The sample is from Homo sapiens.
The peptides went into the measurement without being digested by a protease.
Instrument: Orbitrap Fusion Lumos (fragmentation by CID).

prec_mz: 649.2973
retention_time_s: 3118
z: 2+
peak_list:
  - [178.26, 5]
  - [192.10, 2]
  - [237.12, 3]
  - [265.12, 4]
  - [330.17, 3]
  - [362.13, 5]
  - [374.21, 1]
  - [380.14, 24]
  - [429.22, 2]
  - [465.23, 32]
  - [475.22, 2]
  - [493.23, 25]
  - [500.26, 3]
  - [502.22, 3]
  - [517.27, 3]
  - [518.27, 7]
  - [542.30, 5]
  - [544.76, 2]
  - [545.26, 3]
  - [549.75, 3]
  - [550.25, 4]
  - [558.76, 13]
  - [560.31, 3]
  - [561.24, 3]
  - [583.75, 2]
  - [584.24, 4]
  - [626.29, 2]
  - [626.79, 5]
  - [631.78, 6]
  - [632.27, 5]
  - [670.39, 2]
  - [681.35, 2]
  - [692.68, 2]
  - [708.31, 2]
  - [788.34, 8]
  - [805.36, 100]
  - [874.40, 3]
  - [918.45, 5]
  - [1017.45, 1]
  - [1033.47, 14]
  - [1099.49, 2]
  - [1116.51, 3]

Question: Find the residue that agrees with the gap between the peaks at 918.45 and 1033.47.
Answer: Spacing 115.02 -> aspartate (D), residue mass 115.03.

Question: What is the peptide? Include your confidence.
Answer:
- YTDIPFHNQY: 99%

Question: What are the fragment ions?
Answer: 237.12 (a2+), 265.12 (b2+), 330.17 (internal TDI), 362.13 (b3-H2O+), 380.14 (b3+), 465.23 (a4+), 475.22 (b4-H2O+), 493.23 (b4+), 549.75 (b9-H2O++), 550.25 (b9-NH3++), 558.76 (b9++), 561.24 (y4+), 708.31 (y5+), 788.34 (y6-NH3+), 805.36 (y6+), 874.40 (b7+), 918.45 (y7+), 1033.47 (y8+), 1099.49 (b9-NH3+), 1116.51 (b9+)

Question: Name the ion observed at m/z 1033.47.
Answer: For m/z 1033.47, the assignment is y8+: the last 8 residues (DIPFHNQY), charge 1+.